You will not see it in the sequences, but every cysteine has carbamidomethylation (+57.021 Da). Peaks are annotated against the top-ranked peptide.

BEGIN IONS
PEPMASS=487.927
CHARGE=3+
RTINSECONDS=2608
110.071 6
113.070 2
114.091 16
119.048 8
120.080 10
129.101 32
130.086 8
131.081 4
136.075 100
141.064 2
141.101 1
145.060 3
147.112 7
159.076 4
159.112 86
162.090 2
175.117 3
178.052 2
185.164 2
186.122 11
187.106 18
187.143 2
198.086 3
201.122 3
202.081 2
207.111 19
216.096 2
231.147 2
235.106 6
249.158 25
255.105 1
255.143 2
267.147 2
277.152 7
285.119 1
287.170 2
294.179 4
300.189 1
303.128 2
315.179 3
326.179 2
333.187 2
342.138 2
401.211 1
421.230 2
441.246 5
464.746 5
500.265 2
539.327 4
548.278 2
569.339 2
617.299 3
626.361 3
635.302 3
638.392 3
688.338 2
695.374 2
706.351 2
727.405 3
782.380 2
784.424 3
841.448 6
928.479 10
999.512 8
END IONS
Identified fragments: 147.112 y1 +K, 294.179 y2 +F, 441.246 y3 +F, 569.339 y4 +K, 626.361 y5 +G, 727.405 y6 +T, 784.424 y7 +G, 841.448 y8 +G, 421.230 y8 2+, 928.479 y9 +S, 464.746 y9 2+, 999.512 y10 +A, 500.265 y10 2+, 187.106 b2 +SV, 300.189 b3 +I, 129.101 y1-H2O, 130.086 y1-NH3, 277.152 y2-NH3, 159.112 a2, 131.081 int. AS-CO, 141.064 int. AS-H2O, 145.060 int. SG, 159.076 int. AS, 186.122 int. GK, 198.086 int. ASG-H2O, 202.081 int. SGG, 207.111 int. YA-CO, 216.096 int. ASG, 235.106 int. YA, 287.170 int. TGK, 303.128 int. SGGT, 333.187 int. GKF, 120.080 immonium F, 136.075 immonium Y
Ranking:
#1 SVIYASGGTGKFFK [very strong, 99%]
Elemental formula: C69H104N16O19; Bond coverage: 12 of 13; Neutral mass: 1460.759 Da

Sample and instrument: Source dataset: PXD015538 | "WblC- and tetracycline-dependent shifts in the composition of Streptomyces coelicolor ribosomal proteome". The analysed material came from Streptomyces coelicolor A3(2). YEME cultures treated with 0.25 µg/ml tetracycline for 2 h; 70S ribosomes purified by sucrose gradient, urea denatured, reduced, alkylated, trypsin digested, C18 cleaned; nanoLC C18 100 min gradient, Q Exactive HCD, label-free quantification in MaxQuant. Sample details: strain: A3(2); material: 70S ribosome fraction; genotype: wild type; treatment: untreated. Proteolytic enzyme: trypsin. The peptide ions were fragmented by HCD; the mass spectrometer was Q Exactive.